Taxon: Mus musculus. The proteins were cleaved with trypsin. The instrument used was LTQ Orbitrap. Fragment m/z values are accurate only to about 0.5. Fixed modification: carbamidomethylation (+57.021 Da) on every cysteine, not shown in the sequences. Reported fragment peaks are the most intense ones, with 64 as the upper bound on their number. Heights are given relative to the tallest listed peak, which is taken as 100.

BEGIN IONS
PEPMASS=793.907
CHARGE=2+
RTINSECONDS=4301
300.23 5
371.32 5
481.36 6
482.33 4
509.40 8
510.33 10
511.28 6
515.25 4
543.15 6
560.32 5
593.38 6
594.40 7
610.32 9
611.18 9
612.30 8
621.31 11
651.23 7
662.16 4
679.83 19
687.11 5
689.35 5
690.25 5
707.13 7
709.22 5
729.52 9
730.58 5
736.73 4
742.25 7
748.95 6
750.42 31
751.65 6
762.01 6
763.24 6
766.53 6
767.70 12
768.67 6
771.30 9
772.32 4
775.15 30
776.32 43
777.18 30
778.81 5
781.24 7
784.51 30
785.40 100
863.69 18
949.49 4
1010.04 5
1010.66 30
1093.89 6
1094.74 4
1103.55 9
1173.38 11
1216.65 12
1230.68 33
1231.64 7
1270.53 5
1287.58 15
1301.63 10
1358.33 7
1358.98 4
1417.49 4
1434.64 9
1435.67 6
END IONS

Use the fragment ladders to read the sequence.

Charge 2+ and m/z 793.907 put the neutral mass of the precursor at 1585.799 Da.

y series read C-terminus first; origin at water plus a proton (19.018):
y? 300.23: +281.21 = an unread stretch
y? 371.32: +71.09 = A
y? 621.31: +249.99 = a gap (could be H + L/I, or S + Y, in either order)
y? 750.42: +129.11 = E
y? 863.69: +113.27 = L/I
y? 1010.66: +146.97 = F
y? 1173.38: +162.72 = Y
y? 1230.68: +57.30 = G
y? 1301.63: +70.95 = A
The whole peptide (MH+) lies 285.18 above the last y ion, matching a gap (could be E + R, or V + W, in either order)

Here is the b series, read from the N-terminus and starting from a proton (1.007):
b? 1103.55: +1102.54 = an unread stretch
b? 1216.65: +113.10 = L/I
b? 1287.58: +70.93 = A
b? 1434.64: +147.06 = F
Taking water and the last b ion from MH+ leaves 134.16 = an unread stretch

b 1103.55 plus y 621.31 differs from the neutral mass plus two protons by 137.05 = H

The steps fix [gap 285.18]AGYFLEHLAF[gap 134.16], where a mass stands for residues that they leave open. Leu and Ile weigh the same, so both are written L.

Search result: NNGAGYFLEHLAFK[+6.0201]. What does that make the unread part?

285.18: NNG, 285.107 by calculation
134.16: K[+6.0201], 134.115 by calculation
Total: 1585.798 Da calculated, 1585.799 Da from the precursor.

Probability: 99%
What each peak is: 300.23 y2, 371.32 y3, 560.32 b6-NH3, 621.31 y5, 679.83 y12(2+), 707.13 b7-NH3, 750.42 y6, 784.51 parent-H2O(2+), 863.69 y7, 949.49 b9-NH3, 1010.66 y8, 1103.55 b10, 1173.38 y9, 1216.65 b11, 1230.68 y10, 1231.64 y10 13C, 1270.53 b12-NH3, 1287.58 b12, 1301.63 y11, 1434.64 b13, 1435.67 b13 13C